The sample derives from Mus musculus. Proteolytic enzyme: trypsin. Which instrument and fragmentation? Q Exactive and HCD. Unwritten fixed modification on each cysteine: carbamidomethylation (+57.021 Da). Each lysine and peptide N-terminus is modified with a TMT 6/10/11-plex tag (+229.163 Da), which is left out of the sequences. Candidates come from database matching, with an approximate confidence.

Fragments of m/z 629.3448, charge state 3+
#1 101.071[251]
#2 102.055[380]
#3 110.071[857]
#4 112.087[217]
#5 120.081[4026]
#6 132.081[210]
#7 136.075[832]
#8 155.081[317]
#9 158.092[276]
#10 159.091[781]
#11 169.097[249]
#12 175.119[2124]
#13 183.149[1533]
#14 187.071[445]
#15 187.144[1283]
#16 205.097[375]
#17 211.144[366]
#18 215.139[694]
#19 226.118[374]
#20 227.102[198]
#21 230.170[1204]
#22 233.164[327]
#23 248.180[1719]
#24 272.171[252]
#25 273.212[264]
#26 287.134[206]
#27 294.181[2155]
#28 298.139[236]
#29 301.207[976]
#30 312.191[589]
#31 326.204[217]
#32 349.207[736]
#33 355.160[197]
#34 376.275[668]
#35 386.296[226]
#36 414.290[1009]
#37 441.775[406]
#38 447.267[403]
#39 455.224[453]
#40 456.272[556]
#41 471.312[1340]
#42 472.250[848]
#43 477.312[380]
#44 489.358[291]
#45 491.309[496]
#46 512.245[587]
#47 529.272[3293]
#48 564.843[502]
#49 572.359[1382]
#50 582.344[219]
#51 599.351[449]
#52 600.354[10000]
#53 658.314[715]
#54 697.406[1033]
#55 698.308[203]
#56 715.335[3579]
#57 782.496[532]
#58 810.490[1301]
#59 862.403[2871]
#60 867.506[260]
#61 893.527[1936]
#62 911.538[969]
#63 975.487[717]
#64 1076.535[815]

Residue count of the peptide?
The peptide is 16 residues long.

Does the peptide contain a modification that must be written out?
No, nothing to report.

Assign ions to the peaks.
102.055 is imm. E, 112.087 is imm. R-NH3, 120.081 is imm. F, 155.081 is int GP, 158.092 is y1-NH3, 169.097 is int PA, 175.119 is y1, 183.149 is int PI-CO, 187.071 is int GE, 187.144 is int IT-CO, 205.097 is int FG, 211.144 is int PI, 215.139 is int IT, 226.118 is int GPA, 227.102 is int EP, 230.170 is intact tag, 273.212 is a1, 287.134 is y2-NH3, 294.181 is int PIT-H2O, 298.139 is int PAE, 301.207 is b1, 312.191 is int PIT, 355.160 is int EGPA, 386.296 is a2, 414.290 is b2, 455.224 is y4-NH3, 471.312 is b3, 472.250 is y4, 512.245 is y5-NH3, 529.272 is y5, 572.359 is a4, 582.344 is b4-H2O, 600.354 is b4, 658.314 is y6, 697.406 is b5, 698.308 is y7-NH3, 715.335 is y7, 782.496 is a6, 810.490 is b6, 862.403 is y8, 893.527 is b7-H2O, 911.538 is b7, 975.487 is y9, 1076.535 is y10

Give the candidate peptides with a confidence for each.
1. ALGEPITLFGEGPAER (99%)

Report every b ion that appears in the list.
b1, b2, b3, b4, b5, b6 and b7.